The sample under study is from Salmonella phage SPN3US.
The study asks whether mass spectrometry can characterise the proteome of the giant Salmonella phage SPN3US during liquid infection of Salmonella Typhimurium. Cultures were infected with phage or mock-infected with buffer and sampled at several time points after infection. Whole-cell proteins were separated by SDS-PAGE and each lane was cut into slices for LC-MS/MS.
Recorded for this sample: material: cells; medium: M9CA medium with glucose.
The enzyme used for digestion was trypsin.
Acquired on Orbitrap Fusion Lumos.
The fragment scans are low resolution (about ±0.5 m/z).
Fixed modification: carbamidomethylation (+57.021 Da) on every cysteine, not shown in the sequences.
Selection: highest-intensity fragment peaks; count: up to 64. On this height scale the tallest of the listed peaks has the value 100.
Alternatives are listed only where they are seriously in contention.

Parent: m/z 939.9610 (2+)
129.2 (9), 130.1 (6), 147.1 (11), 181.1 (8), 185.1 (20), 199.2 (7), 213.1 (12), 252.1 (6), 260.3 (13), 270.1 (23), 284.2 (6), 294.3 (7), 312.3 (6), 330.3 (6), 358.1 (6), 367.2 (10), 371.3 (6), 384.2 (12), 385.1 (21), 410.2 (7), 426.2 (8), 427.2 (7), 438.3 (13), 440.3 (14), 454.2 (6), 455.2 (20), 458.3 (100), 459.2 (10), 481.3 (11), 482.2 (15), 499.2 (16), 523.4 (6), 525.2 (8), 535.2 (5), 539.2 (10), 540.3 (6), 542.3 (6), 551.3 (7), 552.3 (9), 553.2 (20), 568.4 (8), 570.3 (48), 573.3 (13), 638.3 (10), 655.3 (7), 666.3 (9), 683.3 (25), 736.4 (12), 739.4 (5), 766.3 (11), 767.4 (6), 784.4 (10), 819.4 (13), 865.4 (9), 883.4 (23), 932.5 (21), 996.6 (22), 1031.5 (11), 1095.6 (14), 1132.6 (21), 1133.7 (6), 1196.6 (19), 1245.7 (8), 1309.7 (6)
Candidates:
1. DPGDNALTVIM(+15.99)YDPTIK | 99%
Mods: oxidation on M11 | Theoretical neutral mass: 1877.9081 Da | Error: -0.3 ppm | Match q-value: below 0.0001 | Protein's organism: Salmonella phage | Residues whose order the peaks leave open: D1-P2, V9-M11, P14-T15
Annotation: 129.2 y1-H2O+, 147.1 y1+, 185.1 a2+, 213.1 b2+, 252.1 b3-H2O+, 260.3 y2+, 270.1 b3+, 367.2 b4-H2O+, 385.1 b4+, 440.3 y4-H2O+, 458.3 y4+, 459.2 y4+ isotope, 481.3 b5-H2O+, 482.2 b5-NH3+, 499.2 b5+, 542.3 a6+, 552.3 b6-H2O+, 553.2 b6-NH3+, 570.3 b6+, 573.3 y5+, 655.3 a7+, 666.3 b7-NH3+, 683.3 b7+, 736.4 y6+, 766.3 b8-H2O+, 784.4 b8+, 865.4 b9-H2O+ or y7-H2O+, 883.4 y7+ or b9+, 996.6 y8+ or b10+, 1095.6 y9+, 1196.6 y10+, 1309.7 y11+